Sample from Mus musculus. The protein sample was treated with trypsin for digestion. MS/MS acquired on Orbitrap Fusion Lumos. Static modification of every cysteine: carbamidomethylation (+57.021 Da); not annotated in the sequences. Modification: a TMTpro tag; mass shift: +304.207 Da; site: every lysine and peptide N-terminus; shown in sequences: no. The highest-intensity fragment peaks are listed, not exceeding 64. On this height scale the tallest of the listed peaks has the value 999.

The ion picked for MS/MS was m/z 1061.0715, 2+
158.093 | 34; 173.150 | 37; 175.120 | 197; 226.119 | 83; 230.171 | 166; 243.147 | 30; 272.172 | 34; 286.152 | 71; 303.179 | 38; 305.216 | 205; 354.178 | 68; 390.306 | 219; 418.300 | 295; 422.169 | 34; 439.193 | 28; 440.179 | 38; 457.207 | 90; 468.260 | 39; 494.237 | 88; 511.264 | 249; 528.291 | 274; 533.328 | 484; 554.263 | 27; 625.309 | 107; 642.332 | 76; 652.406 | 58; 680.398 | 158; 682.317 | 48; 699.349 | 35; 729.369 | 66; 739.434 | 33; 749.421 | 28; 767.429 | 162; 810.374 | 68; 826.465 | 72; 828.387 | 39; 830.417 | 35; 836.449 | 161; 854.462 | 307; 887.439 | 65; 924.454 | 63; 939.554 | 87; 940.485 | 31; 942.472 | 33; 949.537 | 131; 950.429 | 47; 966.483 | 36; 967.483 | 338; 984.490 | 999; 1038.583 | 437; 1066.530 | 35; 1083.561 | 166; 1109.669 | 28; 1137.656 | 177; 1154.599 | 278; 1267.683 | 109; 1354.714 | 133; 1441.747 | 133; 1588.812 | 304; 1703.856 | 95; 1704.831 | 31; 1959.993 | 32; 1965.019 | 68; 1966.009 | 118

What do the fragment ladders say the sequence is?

The neutral mass calculated from the precursor m/z 1061.0715 and charge 2+ is 2120.128 Da.

Beginning at water plus a proton (19.018), read the y ions from the C-terminus:
y1 175.120: +156.102 = R
y2 303.179: +128.059 = Q
y4 528.291: +225.112 = a gap, perhaps P + Q
y5 642.332: +114.041 = N
y6 729.369: +87.037 = S
y7 830.417: +101.048 = T
y8 887.439: +57.022 = G
y9 984.490: +97.051 = P
y10 1083.561: +99.071 = V
y11 1154.599: +71.038 = A
y12 1267.683: +113.084 = L/I
y13 1354.714: +87.031 = S
y14 1441.747: +87.033 = S
y15 1588.812: +147.065 = F
y16 1703.856: +115.044 = D
Remaining mass between the last y ion and MH+: 417.28 = L/I with the terminal +304.21

With a proton (1.007) as the starting point, the b ladder from the N-terminus reads:
b1 418.300: +417.293 = L/I with the terminal +304.21
b2 533.328: +115.028 = D
b3 680.398: +147.070 = F
b4 767.429: +87.031 = S
b5 854.462: +87.033 = S
b7 1038.583: +184.121 = a gap, perhaps A + L/I
b8 1137.656: +99.073 = V

Putting the steps together: LDFSSLAVPGTSN(225.112 Da)QR. This is not a full sequence. Each L may be isoleucine.

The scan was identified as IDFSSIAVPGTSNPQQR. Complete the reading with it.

PQ weighs 225.111, for the gap of 225.112.
Total: 2120.119 Da calculated, 2120.128 Da from the precursor.

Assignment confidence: high, 99%
Assigned peaks:
m/z 175.120: y1
m/z 303.179: y2
m/z 528.291: y4
m/z 642.332: y5
m/z 729.369: y6
m/z 830.417: y7
m/z 887.439: y8
m/z 984.490: y9
m/z 1083.561: y10
m/z 1154.599: y11
m/z 1267.683: y12
m/z 1354.714: y13
m/z 1441.747: y14
m/z 1588.812: y15
m/z 1703.856: y16
m/z 418.300: b1
m/z 533.328: b2
m/z 680.398: b3
m/z 767.429: b4
m/z 854.462: b5
m/z 1038.583: b7
m/z 1137.656: b8
m/z 158.093: y1-NH3
m/z 286.152: y2-NH3
m/z 511.264: y4-NH3
m/z 625.309: y5-NH3
m/z 966.483: y9-H2O
m/z 1066.530: y10-NH3
m/z 749.421: b4-H2O
m/z 836.449: b5-H2O
m/z 949.537: b6-H2O
m/z 390.306: a1
m/z 652.406: a3
m/z 739.434: a4
m/z 826.465: a5
m/z 226.119: internal PQ
m/z 354.178: internal PQQ
m/z 457.207: internal PGTSN
m/z 554.263: internal PGTSNP
m/z 305.216: tag ion